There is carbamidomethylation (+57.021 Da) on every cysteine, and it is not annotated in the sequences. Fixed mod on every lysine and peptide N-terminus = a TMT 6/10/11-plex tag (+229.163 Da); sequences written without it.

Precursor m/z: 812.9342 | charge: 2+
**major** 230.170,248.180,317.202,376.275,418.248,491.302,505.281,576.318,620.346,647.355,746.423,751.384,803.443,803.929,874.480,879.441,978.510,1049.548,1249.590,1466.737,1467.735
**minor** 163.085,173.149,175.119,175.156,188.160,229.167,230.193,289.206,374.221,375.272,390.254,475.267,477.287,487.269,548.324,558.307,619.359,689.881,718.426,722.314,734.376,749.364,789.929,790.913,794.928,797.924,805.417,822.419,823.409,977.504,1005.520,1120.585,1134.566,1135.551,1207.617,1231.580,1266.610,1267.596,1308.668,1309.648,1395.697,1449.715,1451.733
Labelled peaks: 376.28 y1, 491.30 y2, 620.35 y3, 751.38 y4, 822.42 y5, 879.44 y6, 978.51 y7, 1049.55 y8, 1120.59 y9, 1207.62 y10, 1308.67 y11, 317.20 b1, 418.25 b2, 505.28 b3, 576.32 b4, 647.36 b5, 746.42 b6, 803.44 b7, 874.48 b8, 1005.52 b9, 1134.57 b10, 1249.59 b11, 487.27 b3-H2O, 558.31 b4-H2O, 1231.58 b11-H2O, 289.21 a1, 390.25 a2, 477.29 a3, 548.32 a4, 619.36 a5, 718.43 a6, 803.93 parent-H2O^2, 230.17 whole tag
Plausible peptides:
- STSAAVGAMEDK, probability 0.99
PTMs: only the fixed ones
Chemical formula: C62[13C]8H119N15[15N]2O24S
Calculated mass: 1623.8544 Da
Bond coverage: 11 of 11
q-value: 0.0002
Order not fixed by the main ion series: none

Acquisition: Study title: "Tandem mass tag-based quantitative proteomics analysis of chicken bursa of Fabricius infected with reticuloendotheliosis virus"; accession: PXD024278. Organism: Gallus gallus. The sample: strain: specific-pathogen-free chicken; material: bursa of Fabricius; fraction: 5. Digest: trypsin. The spectra come from Q Exactive Plus, and fragmentation was by HCD.